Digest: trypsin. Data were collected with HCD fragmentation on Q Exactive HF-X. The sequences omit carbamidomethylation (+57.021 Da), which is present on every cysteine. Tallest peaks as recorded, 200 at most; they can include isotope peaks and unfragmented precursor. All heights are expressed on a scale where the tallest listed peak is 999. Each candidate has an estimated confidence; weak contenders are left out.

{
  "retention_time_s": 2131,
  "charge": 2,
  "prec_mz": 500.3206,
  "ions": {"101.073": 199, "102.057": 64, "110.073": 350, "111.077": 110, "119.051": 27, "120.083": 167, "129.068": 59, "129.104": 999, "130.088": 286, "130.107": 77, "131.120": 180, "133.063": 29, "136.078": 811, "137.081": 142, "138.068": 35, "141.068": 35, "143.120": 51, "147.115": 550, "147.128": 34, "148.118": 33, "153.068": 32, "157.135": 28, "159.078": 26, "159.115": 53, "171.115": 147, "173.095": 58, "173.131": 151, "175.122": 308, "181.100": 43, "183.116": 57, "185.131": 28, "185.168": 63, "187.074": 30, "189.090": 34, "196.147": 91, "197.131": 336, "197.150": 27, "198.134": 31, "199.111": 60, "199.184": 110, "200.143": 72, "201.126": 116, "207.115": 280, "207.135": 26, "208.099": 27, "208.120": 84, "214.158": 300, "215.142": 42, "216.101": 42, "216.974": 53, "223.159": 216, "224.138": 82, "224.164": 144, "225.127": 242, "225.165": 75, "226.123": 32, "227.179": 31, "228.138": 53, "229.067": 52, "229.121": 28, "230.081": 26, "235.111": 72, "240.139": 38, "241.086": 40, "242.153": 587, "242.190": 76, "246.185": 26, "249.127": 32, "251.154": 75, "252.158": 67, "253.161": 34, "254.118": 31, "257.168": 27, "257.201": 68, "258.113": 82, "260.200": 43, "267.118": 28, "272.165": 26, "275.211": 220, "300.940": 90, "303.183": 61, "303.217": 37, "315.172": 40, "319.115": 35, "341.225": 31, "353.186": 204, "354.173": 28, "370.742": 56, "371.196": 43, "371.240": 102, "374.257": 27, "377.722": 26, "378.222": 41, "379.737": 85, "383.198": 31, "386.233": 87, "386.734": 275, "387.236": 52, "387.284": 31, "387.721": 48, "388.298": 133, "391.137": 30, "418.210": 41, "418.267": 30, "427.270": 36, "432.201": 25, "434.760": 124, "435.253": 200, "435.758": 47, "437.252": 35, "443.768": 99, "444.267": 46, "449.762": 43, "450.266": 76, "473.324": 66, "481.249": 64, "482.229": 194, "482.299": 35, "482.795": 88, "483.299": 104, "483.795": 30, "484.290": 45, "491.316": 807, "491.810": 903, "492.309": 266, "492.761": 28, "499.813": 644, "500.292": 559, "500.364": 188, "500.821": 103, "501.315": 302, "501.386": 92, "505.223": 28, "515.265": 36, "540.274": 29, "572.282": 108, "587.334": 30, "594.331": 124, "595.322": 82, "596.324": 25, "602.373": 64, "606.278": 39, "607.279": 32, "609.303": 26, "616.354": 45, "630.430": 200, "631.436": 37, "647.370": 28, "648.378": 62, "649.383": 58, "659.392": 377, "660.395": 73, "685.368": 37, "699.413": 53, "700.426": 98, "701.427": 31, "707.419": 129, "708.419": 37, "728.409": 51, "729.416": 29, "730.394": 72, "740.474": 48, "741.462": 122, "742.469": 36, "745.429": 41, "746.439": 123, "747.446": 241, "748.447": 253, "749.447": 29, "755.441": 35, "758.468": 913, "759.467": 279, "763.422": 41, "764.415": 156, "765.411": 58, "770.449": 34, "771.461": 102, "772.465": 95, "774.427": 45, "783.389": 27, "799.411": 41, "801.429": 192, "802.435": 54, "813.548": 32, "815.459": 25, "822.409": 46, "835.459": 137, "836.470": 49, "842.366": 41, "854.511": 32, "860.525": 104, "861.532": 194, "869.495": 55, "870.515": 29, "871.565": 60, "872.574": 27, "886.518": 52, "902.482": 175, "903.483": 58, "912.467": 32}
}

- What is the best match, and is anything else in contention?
  QLQELLKK
Confidence: confident, 99%
Also possible: none close

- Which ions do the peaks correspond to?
  - 129.104: y1-H2O
- 491.810: precursor-NH3++
- 491.316: precursor-H2O++
- 242.153: b2
- 147.115: y1
- 214.158: a2
- 130.088: y1-NH3
- 492.309: precursor-NH3++ 13C
- 225.127: b2-NH3
- 275.211: y2
- 353.186: b3-NH3
- 630.430: y5
- 101.073: a1
- 482.229: b4-NH3
- 388.298: y3
- 707.419: b6-H2O
- 594.331: b5-H2O
- 741.462: y6-NH3
- 371.240: y6-NH3++
- 379.737: y6++
- 595.322: b5-NH3
- 224.138: b2-H2O
- 130.107: y1-H2O 13C
- 257.201: y2-H2O
- 481.249: b4-H2O
- 102.057: Imm-E
- 871.565: y7
- 370.742: y6-H2O++
- 740.474: y6-H2O
- 371.196: int(LQE)
- 631.436: y5 13C
- 708.419: b6-H2O 13C
- 742.469: y6-NH3 13C
- 427.270: b7++
- 148.118: y1 13C
- 418.267: b7-H2O++
- 872.574: y7 13C
- 596.324: b5-NH3 13C

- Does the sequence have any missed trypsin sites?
  The missed-cleavage count is 1, with no cut after K7.

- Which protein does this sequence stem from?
  PhoH-like protein (RAK27_04865, A0AAW9JN08, Carnobacterium maltaromaticum), residues 66 to 73.

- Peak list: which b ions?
  b2 and b7.

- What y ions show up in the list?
  y1, y2, y3, y5, y6 and y7.